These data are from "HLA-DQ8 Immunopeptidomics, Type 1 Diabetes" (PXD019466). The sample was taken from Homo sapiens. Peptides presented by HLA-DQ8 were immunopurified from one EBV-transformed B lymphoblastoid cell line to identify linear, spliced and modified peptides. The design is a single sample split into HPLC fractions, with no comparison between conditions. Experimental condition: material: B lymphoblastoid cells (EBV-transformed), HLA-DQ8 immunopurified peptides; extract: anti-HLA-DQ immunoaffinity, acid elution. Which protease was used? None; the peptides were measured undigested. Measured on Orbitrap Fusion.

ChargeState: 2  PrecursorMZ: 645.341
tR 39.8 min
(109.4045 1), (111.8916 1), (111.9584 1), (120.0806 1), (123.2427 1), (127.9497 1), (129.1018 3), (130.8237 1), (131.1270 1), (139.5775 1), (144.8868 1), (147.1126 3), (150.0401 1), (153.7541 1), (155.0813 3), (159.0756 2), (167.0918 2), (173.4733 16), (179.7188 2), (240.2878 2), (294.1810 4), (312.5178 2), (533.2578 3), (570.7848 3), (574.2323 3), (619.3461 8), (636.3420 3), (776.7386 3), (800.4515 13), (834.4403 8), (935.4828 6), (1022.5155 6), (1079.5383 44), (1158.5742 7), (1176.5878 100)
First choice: IPGSTTNPEVFK, probability 99%
Modified residues: none
Bonds covered: 8 of 11
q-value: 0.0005
Precursor neutral mass: 1288.667 Da
Order taken from the database: T6-N7, P8-V10
Annotated peaks: 120.08 (Imm-F) | 129.10 (y1-18) | 147.11 (y1) | 155.08 (int PG) | 294.18 (y2) | 619.35 (y5) | 834.44 (y7) | 935.48 (y8) | 1022.52 (y9) | 1079.54 (y10) | 1158.57 (y11-18) | 1176.59 (y11)